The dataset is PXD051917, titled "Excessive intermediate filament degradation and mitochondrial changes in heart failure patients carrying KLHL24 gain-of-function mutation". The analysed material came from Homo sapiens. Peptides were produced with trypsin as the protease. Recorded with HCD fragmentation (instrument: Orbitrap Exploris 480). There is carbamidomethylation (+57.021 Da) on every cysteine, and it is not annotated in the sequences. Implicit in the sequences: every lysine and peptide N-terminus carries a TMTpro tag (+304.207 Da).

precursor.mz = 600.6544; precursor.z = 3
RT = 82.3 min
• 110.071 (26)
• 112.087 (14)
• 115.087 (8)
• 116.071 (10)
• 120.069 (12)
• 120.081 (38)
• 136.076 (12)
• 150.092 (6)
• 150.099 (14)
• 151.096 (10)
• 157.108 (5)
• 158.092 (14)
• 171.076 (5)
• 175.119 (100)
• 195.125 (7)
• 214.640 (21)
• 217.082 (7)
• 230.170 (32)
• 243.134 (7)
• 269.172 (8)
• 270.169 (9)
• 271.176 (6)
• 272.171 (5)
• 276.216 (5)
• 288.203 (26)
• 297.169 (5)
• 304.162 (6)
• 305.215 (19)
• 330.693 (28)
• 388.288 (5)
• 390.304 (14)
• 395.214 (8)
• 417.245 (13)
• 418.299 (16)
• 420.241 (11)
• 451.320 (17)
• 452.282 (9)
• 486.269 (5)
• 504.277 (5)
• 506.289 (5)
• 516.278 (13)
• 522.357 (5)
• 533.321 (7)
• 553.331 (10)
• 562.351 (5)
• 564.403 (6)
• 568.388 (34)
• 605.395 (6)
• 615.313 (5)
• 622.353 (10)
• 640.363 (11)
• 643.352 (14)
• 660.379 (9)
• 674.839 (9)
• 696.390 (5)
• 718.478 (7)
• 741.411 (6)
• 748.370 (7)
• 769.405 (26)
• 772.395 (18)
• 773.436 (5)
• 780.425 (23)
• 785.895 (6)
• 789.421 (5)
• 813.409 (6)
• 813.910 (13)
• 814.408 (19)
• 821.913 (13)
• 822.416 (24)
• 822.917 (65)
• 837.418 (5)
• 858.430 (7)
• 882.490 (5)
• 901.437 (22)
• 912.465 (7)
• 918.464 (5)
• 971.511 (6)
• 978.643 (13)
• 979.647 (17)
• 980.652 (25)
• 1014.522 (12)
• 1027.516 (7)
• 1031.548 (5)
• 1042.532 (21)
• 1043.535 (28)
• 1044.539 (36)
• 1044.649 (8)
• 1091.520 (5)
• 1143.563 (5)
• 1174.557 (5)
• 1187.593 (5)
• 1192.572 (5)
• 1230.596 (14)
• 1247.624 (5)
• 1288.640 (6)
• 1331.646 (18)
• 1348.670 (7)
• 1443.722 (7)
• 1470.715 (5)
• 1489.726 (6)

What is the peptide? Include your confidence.
FTSELEESRLER, probability 0.99

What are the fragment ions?
175.12 [y1], 120.08 [imm(F)], 330.69 [y5²⁺], 769.41 [b4], 901.44 [y7-NH3], 305.22 [whole tag], 772.40 [y6-NH3], 1331.65 [y11-NH3], 112.09 [imm(R-NH3)], 643.35 [y5-NH3], 158.09 [y1-NH3], 1230.60 [y10-NH3], 417.25 [y3], 516.28 [y8²⁺], 1014.52 [y8-NH3], 640.36 [b3], 622.35 [b3-H2O], 553.33 [b2], 674.84 [y11²⁺], 452.28 [b1], 660.38 [y5], 395.21 [y6²⁺], 1348.67 [y11], 741.41 [a4], 304.16 [y2], 1143.56 [y9-NH3], 1247.62 [y10], 157.11 [y1-H2O], 615.31 [y10-H2O²⁺], 882.49 [b5], 789.42 [y6], 486.27 [int ESRL], 918.46 [y7], 1031.55 [y8]
Looks chimeric with: DLYSELR (2+, m/z 600.33): 288.20 [y2], 504.28 [y4], 696.39 [b3], 780.43 [y6], 912.47 [b5]